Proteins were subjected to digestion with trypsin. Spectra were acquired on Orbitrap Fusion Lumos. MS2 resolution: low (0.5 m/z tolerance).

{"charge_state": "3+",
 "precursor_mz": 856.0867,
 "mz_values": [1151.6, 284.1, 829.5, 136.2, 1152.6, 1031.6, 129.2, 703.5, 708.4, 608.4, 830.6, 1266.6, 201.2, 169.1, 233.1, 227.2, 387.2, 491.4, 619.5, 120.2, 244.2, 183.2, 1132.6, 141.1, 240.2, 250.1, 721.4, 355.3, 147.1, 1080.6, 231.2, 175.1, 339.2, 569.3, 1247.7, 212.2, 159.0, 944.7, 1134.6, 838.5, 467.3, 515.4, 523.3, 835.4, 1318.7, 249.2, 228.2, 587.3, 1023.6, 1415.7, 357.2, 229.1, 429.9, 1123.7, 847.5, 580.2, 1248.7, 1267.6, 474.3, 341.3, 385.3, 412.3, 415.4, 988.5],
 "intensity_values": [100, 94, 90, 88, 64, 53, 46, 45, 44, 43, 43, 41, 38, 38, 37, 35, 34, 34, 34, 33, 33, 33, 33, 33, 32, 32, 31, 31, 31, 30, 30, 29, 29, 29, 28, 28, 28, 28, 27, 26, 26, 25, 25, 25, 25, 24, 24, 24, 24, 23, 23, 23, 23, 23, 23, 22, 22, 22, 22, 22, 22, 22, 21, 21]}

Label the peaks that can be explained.
1151.6,b11
829.5,y7
1152.6,b11 isotope
1031.6,y9
129.2,y1-H2O
703.5,b6-H2O
708.4,y13 2+
608.4,b5
830.6,y7 isotope
201.2,a2
491.4,y4
619.5,y5
1132.6,y10
250.1,y2
721.4,b6
147.1,y1
1080.6,b10
1247.7,y11
944.7,y8
1134.6,b11-NH3
835.4,b7
1318.7,y12
1023.6,b9
1415.7,y13
1123.7,a11
474.3,y4-NH3
415.4,y7 2+

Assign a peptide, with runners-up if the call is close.
DIIEHLNTSGAPADTSDPLQQICK
Probability correct: 99%